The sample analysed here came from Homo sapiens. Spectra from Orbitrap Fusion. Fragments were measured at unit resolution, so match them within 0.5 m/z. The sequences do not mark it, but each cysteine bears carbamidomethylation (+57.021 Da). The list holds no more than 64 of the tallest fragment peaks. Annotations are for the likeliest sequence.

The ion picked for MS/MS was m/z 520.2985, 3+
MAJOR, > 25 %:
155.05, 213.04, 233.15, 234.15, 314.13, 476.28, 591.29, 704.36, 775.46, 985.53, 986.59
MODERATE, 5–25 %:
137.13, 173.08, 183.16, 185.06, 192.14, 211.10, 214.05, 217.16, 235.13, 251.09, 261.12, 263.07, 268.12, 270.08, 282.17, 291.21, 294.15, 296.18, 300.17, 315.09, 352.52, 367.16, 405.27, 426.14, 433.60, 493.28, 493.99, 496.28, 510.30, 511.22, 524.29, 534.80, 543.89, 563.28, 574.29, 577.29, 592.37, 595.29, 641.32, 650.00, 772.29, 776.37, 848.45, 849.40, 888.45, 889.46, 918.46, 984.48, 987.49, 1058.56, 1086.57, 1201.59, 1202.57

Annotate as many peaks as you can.
155.05 [y1] | 291.21 [y2] | 405.27 [y3] | 476.28 [y4] | 591.29 [y5] | 296.18 [y5++] | 704.36 [y6] | 775.46 [y7] | 888.45 [y8] | 985.53 [y9] | 493.28 [y9++] | 1086.57 [y10] | 543.89 [y10++] | 1201.59 [y11] | 650.00 [y12++] | 433.60 [y12+++] | 261.12 [b2] | 534.80 [y10-H2O++] | 233.15 [a2] | 641.32 [y12-NH3++ or y12-H2O++] | 592.37 [y5 iso1] | 776.37 [y7 iso1] | 889.46 [y8 iso1] | 986.59 [y9 iso1] | 1202.57 [y11 iso1]

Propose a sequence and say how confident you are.
LFPDTPLALDANK[Label:13C(6)15N(2)]K[Label:13C(6)15N(2)]
Certainty: confident, 99%

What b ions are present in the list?
b2.

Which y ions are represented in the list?
y1, y2, y3, y4, y5, y6, y7, y8, y9, y10, y11 and y12.

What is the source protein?
Interleukin enhancer-binding factor 3 (ILF3, Q12906), residues 588 to 601.

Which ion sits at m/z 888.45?
mz=888.45; ion=y8; description=the last 8 residues (LALDANKK), charge 1+